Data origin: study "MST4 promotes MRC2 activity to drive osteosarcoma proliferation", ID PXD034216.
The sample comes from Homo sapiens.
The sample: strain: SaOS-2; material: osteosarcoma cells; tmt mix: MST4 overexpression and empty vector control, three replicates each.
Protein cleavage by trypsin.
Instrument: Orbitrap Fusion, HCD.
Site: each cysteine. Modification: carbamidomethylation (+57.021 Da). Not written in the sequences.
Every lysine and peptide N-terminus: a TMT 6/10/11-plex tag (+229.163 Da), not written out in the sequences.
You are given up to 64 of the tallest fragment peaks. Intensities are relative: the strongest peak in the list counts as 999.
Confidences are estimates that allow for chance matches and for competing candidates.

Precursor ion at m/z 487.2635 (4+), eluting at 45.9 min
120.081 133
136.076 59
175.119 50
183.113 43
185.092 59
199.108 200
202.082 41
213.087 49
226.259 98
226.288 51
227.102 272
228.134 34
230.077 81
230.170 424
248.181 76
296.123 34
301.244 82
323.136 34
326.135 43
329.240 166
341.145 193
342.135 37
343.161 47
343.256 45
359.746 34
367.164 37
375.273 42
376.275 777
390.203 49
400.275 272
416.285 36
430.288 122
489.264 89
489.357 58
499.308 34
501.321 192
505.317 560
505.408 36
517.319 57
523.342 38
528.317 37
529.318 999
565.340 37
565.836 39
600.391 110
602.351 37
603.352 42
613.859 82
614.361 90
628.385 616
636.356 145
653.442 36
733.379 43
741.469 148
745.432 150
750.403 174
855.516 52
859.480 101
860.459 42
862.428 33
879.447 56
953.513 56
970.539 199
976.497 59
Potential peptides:
#1 VAEVLNDPENMEK | 0.99
Calculated mass: 1945.0232 Da; Share of listed intensity explained: 75%; From protein: Kinesin light chain 1 (KLC1, Q07866); Residues: 506-518; Taxon: Homo sapiens; Residues whose order the peaks leave open: none
Assigned peaks:
120.081 133 n/a
136.076 59 n/a
175.119 50 n/a
183.113 43 n/a
185.092 59 internal DP-CO
199.108 200 internal PE-CO
202.082 41 internal ND-CO
213.087 49 internal DP
226.259 98 n/a
226.288 51 n/a
227.102 272 internal PE
228.134 34 internal LN
230.077 81 internal ND
230.170 424 tag ion
248.181 76 n/a
296.123 34 n/a
301.244 82 a1
323.136 34 internal PEN-H2O
326.135 43 n/a
329.240 166 b1
341.145 193 internal PEN
342.135 37 n/a
343.161 47 internal LND
343.256 45 n/a
359.746 34 n/a
367.164 37 n/a
375.273 42 n/a
376.275 777 y1
390.203 49 n/a
400.275 272 b2
416.285 36 n/a
430.288 122 n/a
489.264 89 n/a
489.357 58 n/a
499.308 34 n/a
501.321 192 a3
505.317 560 y2
505.408 36 n/a
517.319 57 n/a
523.342 38 n/a
528.317 37 n/a
529.318 999 b3
565.340 37 n/a
565.836 39 n/a
600.391 110 a4
602.351 37 n/a
603.352 42 n/a
613.859 82 n/a
614.361 90 n/a
628.385 616 b4
636.356 145 y3
653.442 36 n/a
733.379 43 y4-NH3
741.469 148 b5
745.432 150 n/a
750.403 174 y4
855.516 52 b6
859.480 101 n/a
860.459 42 n/a
862.428 33 n/a
879.447 56 y5
953.513 56 b7-NH3
970.539 199 b7
976.497 59 y6